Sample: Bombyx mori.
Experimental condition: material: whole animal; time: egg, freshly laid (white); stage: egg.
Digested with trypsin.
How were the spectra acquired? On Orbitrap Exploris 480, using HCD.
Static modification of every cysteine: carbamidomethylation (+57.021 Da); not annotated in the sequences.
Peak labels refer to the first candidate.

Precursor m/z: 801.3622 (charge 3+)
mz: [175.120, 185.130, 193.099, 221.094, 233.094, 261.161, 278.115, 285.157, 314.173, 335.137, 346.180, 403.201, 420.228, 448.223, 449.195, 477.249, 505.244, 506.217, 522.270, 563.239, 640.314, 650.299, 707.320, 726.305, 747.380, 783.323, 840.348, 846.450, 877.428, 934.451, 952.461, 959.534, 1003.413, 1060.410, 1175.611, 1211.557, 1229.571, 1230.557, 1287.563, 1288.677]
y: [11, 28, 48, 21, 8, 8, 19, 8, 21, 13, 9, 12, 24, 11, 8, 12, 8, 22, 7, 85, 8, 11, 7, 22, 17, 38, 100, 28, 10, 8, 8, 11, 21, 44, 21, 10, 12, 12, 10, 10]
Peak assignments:
- 175.120: y_1
- 449.195: y_4
- 506.217: y_5
- 563.239: y_6
- 726.305: y_7
- 783.323: y_8
- 840.348: y_9
- 1003.413: y_10
- 1287.563: y_14
- 221.094: b_2
- 278.115: b_3
- 335.137: b_4
- 448.223: b_5
- 505.244: b_6
- 952.461: b_11
- 1229.571: b_14
- 650.299: b_7-H2O
- 707.320: b_8-H2O
- 877.428: b_10-H2O
- 934.451: b_11-H2O
- 1211.557: b_14-H2O
- 193.099: a_2
- 420.228: a_5
- 477.249: a_6
- 285.157: internal-GGLG
Peptide candidates: {"GYGGLGYGGLGYGGLGYGGYGGGCGR": 0.99}
Modifications: only the fixed ones; Theoretical neutral mass: 2401.0546 Da; Measured neutral mass: 2401.065 Da; Order not shown by the fragments: G1-Y2, Y7-G11, L15-G16, G23-G25